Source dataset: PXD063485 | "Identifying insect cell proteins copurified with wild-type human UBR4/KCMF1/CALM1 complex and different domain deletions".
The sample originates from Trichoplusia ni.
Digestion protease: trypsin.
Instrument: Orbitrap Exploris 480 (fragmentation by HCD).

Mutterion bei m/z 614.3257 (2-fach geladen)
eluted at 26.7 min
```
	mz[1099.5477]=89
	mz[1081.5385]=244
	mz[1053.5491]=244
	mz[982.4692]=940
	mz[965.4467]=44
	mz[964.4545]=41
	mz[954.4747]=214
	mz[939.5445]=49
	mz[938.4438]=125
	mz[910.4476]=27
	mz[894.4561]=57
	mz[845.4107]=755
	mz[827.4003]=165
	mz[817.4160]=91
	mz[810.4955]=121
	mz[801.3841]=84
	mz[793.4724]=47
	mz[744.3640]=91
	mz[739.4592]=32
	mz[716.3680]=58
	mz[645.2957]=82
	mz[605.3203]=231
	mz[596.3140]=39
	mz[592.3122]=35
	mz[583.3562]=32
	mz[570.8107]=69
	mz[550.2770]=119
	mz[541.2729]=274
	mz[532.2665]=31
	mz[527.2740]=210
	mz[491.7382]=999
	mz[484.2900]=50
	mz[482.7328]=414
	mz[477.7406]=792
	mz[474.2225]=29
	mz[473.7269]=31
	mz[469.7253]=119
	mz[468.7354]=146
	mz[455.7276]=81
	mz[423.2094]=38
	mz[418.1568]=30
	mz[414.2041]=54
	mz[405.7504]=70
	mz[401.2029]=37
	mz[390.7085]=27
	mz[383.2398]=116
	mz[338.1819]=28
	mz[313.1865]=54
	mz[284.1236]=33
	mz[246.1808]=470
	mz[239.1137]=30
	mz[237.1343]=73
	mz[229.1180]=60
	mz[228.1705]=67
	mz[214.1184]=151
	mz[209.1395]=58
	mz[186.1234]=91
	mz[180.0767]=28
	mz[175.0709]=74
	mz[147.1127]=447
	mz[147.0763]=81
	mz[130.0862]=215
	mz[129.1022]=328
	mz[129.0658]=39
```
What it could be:
  SSNEARVTHVK [confident, 99%]
Modifications: none
Elemental formula: C50H86N18O18
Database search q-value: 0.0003
Protein's organism: Trichoplusia ni
Residues the ladder does not order: none
Peak identities:
- y1-H2O, 129.1022
- y1-NH3, 130.0862
- a2, 147.0763
- y1, 147.1127
- b2, 175.0709
- internal-HV-CO, 209.1395
- y2-H2O, 228.1705
- internal-HV, 237.1343
- internal-TH, 239.1137
- y2, 246.1808
- internal-VTH, 338.1819
- y3, 383.2398
- y7 2+, 405.7504
- b8-H2O 2+, 414.2041
- b4, 418.1568
- b8 2+, 423.2094
- b9-H2O 2+, 482.7328
- y4, 484.2900
- b9 2+, 491.7382
- b10-H2O 2+, 532.2665
- b10 2+, 541.2729
- y10 2+, 570.8107
- y5, 583.3562
- precursor-H2O 2+, 605.3203
- b6, 645.2957
- a7, 716.3680
- y6, 739.4592
- b7, 744.3640
- y7-NH3, 793.4724
- y7, 810.4955
- a8, 817.4160
- b8-H2O, 827.4003
- b8, 845.4107
- y8, 939.5445
- a9, 954.4747
- b9-H2O, 964.4545
- b9-NH3, 965.4467
- b9, 982.4692
- a10, 1053.5491
- b10, 1081.5385